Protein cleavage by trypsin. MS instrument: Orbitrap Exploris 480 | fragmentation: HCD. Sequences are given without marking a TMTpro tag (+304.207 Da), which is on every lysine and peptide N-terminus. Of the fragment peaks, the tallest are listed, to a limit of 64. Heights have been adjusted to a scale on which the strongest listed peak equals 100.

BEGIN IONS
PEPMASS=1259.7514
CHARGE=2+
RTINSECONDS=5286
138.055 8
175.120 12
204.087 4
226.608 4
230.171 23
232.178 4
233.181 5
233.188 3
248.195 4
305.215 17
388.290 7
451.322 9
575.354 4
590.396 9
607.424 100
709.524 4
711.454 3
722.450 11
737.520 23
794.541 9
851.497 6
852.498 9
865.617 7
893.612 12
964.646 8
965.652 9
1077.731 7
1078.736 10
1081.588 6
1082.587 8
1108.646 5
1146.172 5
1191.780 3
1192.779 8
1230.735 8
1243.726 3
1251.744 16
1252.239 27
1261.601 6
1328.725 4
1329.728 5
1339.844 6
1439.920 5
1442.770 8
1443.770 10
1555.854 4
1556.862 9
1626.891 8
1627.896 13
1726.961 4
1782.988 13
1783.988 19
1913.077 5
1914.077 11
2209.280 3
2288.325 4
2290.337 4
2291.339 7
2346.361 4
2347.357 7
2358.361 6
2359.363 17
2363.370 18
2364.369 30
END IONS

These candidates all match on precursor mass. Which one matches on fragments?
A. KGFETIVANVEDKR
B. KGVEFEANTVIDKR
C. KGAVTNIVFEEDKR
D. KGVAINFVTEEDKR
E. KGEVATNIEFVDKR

Answer: D, KGVAINFVTEEDKR. Matched ions (b and y): 6 for A, 7 for B, 7 for C, 11 for D and 5 for E.

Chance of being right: 0.99
Interpreted peaks: y1 at 175.120, tag ion at 305.215, y2-NH3 at 590.396, y2 at 607.424, a1 at 709.524, y3 at 722.450, b1 at 737.520, b2 at 794.541, y4 at 851.497, a3 at 865.617, b3 at 893.612, b4 at 964.646, b4 isotope at 965.652, b5 at 1077.731, y6 at 1081.588, y6 isotope at 1082.587, b6 at 1191.780